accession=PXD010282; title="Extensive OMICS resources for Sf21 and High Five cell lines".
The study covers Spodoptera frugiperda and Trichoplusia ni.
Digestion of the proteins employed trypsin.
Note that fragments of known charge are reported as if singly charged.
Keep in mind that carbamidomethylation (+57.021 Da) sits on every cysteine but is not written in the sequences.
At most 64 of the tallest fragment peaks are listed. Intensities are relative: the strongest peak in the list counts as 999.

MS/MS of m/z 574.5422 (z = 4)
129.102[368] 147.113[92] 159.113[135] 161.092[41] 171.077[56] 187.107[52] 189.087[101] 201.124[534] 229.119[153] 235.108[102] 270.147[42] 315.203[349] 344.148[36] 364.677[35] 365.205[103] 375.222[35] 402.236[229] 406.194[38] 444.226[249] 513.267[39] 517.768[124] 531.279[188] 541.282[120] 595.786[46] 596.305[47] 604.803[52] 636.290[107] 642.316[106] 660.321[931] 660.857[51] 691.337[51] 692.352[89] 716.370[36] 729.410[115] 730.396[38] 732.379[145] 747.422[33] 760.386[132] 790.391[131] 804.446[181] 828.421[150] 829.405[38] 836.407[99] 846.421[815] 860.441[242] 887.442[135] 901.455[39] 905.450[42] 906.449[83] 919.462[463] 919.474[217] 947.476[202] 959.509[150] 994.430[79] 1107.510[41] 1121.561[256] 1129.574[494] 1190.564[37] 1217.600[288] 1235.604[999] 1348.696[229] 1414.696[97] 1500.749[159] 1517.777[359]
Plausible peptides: {"IKDEPLHSNSNLTSVEESPAK": "98%"}
Modifications: none
Formula: C97H159N27O37
Error: +0.3 ppm
Share of listed intensity explained: 57%
Cleavages seen: 11 of 20
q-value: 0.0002
Taxon: Trichoplusia ni
Observed mass: 2294.140 Da
Order not shown by the fragments: I1-E4, P5-N9, S14-V15, P19-A20
Peaks accounted for: {"129.102": "y1-H2O", "147.113": "y1", "159.113": "internal SV-CO", "161.092": "internal TS-CO", "171.077": "internal TS-H2O", "187.107": "internal SV", "189.087": "internal TS", "201.124": "y2-NH3", "229.119": "internal VE", "315.203": "y3", "402.236": "y4", "513.267": "y5-H2O", "517.768": "b9²⁺", "531.279": "y5", "642.316": "y6-H2O", "660.321": "y6", "716.370": "b13-H2O²⁺", "846.421": "y8", "905.450": "y17²⁺", "947.476": "y9", "1121.561": "b10", "1217.600": "b11-H2O", "1235.604": "b11", "1348.696": "b12"}